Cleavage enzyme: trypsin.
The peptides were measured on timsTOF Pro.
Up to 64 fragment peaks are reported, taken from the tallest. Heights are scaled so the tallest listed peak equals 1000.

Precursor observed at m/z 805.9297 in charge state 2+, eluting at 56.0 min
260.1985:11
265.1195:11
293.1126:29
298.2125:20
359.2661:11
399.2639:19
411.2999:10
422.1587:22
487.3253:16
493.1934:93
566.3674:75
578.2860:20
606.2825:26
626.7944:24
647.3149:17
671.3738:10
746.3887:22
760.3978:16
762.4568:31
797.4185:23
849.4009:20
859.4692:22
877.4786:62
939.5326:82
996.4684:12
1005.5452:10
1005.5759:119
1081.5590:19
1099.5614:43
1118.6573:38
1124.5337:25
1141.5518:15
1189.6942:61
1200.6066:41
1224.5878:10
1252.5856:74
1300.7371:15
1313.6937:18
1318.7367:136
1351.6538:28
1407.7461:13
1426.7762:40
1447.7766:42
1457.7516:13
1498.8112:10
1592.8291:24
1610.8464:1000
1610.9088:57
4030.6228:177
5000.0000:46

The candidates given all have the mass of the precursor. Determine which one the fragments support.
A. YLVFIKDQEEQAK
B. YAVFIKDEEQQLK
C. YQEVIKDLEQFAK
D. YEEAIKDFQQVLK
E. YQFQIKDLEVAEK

Choice D (YEEAIKDFQQVLK). Matches (b and y ions) = 1 for A, 3 for B, 1 for C, 20 for D and 1 for E.

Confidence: 99%
Ions assigned:
- y_2, 260.1985
- y_3, 359.2661
- y_4, 487.3253
- y_6, 762.4568
- y_7, 877.4786
- y_8, 1005.5759
- y_9, 1118.6573
- y_10, 1189.6942
- y_11, 1318.7367
- y_12, 1447.7766
- b_2, 293.1126
- b_3, 422.1587
- b_4, 493.1934
- b_5, 606.2825
- b_7, 849.4009
- b_8, 996.4684
- b_9, 1124.5337
- b_10, 1252.5856
- b_10(2+), 626.7944
- b_11, 1351.6538
- y_7-18, 859.4692
- y_11-18, 1300.7371
- a_2, 265.1195
- a_5, 578.2860
- a_10, 1224.5878
- prec-17(2+), 797.4185
- prec, 1610.8464